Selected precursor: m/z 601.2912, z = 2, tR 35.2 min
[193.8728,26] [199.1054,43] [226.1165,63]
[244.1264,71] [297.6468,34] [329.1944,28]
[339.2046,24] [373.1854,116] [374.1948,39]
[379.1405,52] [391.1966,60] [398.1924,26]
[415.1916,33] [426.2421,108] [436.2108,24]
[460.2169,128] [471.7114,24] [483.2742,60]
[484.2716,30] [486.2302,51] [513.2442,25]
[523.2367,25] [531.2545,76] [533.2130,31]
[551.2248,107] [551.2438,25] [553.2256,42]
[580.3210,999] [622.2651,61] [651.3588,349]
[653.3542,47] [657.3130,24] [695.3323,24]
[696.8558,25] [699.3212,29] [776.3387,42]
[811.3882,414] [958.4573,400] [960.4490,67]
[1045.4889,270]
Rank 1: [+57.0215]-VSFC[+57.0215]APGPPGR
ID confidence: 80%
Runners-up: none found
Observed mass: 1200.568 Da
Fragment matches: 226.12 [b2-H2O]; 244.13 [b2]; 329.19 [y3]; 373.19 [b3-H2O]; 379.14 [internal-FC[+57.0215]A]; 391.20 [b3]; 426.24 [y4]; 483.27 [y5]; 523.24 [a4]; 533.21 [b4-H2O]; 551.22 [b4]; 580.32 [y6]; 622.27 [b5]; 651.36 [y7]; 776.34 [b7]; 811.39 [y8]; 958.46 [y9]; 1045.49 [y10]

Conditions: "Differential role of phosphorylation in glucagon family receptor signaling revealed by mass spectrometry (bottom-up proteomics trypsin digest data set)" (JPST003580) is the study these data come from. The sample was sourced from Homo sapiens. Sample details: strain: FreeStyle 293-F; material: cells; treatment: GIP (1-42); dose: 1 µM; time: 10 min. Protease for the digest: trypsin.